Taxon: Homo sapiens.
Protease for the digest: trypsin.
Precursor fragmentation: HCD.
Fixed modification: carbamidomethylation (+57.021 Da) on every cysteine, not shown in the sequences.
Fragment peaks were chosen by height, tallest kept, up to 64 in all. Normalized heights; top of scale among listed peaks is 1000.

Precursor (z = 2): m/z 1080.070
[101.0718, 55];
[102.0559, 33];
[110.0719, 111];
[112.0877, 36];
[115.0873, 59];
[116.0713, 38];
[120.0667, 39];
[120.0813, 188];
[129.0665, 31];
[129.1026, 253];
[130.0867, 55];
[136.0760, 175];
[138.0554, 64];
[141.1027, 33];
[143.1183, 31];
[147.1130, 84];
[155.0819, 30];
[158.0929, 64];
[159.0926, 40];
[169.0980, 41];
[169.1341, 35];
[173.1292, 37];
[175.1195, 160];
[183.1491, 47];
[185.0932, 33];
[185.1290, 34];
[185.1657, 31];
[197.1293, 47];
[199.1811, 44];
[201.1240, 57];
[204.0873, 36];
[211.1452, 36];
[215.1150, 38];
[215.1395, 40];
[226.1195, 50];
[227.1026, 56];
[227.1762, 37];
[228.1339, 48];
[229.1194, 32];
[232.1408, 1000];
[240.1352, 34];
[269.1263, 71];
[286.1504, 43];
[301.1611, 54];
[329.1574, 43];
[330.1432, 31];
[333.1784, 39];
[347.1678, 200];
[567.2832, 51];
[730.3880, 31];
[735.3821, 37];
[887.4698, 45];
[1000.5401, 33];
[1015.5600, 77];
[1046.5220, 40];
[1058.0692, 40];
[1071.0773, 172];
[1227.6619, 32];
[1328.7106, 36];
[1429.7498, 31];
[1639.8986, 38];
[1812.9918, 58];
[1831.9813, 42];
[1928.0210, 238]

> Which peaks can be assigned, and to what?
y1 +R (175.1195), y2 +G (232.1408), y3 +N[Deamidated] (347.1678), y8 (887.4698), y9 +I (1000.5401), y11 +NL (1227.6619), y12 +T (1328.7106), y13 +T (1429.7498), y15 +PL (1639.8986), y18^2+ +RFS (1015.5600), b2 +ER (286.1504), b6 (730.3880), b9 +TTN (1046.5220), b16 (1812.9918), b17 +N[Deamidated] (1928.0210), y1-NH3 (158.0929), y2-NH3 (215.1150), y3-H2O (329.1574), y3-NH3 (330.1432), b2-NH3 (269.1263), a1 (102.0559), parent-H2O^2+ (1071.0773), int PL-CO (183.1491), int SP (185.0932), int LA (185.1290), int LT-H2O (197.1293), int LI-CO (199.1811), int PL (211.1452), int LT (215.1395), int LI (227.1762), int NL (228.1339), imm. R-NH3 (112.0877), imm. F (120.0813)

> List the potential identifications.
ERFSPLTTNLINLLAEN[Deamidated]GR (0.90)

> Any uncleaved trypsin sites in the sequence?
1 skipped, after R2.

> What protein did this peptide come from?
ATP synthase peripheral stalk subunit OSCP, mitochondrial (ATP5PO, P48047), residues 99 to 117.

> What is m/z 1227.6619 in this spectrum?
m/z 1227.6619, ion y11, the last 11 residues (NLINLLAENGR), charge 1+.